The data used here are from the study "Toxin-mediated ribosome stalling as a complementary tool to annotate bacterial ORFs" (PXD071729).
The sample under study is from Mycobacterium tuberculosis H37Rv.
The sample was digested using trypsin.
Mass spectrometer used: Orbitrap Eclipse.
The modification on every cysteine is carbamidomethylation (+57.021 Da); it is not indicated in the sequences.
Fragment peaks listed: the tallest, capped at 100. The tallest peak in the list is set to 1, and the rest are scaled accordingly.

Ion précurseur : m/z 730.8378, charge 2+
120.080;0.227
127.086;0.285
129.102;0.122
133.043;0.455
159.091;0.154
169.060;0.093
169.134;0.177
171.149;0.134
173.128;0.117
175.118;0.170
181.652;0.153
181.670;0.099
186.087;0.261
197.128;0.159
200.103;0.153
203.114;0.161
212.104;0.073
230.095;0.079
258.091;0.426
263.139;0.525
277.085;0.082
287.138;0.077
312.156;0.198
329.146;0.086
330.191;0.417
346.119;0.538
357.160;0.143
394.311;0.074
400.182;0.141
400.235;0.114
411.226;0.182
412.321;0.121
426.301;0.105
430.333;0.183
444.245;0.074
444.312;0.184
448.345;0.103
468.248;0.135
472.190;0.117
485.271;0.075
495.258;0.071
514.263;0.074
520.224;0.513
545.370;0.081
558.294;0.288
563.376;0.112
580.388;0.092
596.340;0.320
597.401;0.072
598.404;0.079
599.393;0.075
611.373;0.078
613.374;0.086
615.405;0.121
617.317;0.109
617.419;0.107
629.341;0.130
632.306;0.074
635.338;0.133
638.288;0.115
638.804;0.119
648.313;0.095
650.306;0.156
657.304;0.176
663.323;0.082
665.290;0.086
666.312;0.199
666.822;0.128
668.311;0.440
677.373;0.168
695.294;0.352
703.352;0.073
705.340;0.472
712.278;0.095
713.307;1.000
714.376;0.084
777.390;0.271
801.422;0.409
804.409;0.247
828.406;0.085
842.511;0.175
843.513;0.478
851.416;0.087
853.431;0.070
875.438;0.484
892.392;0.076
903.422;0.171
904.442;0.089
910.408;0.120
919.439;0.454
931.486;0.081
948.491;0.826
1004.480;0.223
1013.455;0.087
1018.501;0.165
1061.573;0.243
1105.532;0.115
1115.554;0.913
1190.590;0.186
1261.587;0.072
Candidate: ANCPVDVGKPCPF
Estimated confidence: 99%
Not ruled out: none
Theoretical neutral mass: 1459.6588 Da; Precursor error: +1.5 ppm; Intensity explained: 31%; Backbone bonds with an ion: 9 of 12; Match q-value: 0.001; Source protein: Probable PhiRv1 phage protein (Rv1580c, O06610); Location: 60-72; Observed mass: 1459.661 Da; Order not shown by the fragments: A1-N2, P10-C11, P12-F13
Annotated peaks: 263.139 (y2); 520.224 (y4); 648.313 (y5); 705.340 (y6); 804.409 (y7); 919.439 (y8); 1018.501 (y9); 1115.554 (y10); 638.288 (y11++); 186.087 (b2); 346.119 (b3); 169.060 (b2-NH3); 312.156 (int(PVD)); 357.160 (int(CPV)); 411.226 (int(PVDV)); 468.248 (int(PVDVG)); 596.340 (int(PVDVGK)); 120.080 (F immonium); 133.043 (C(cam) immonium)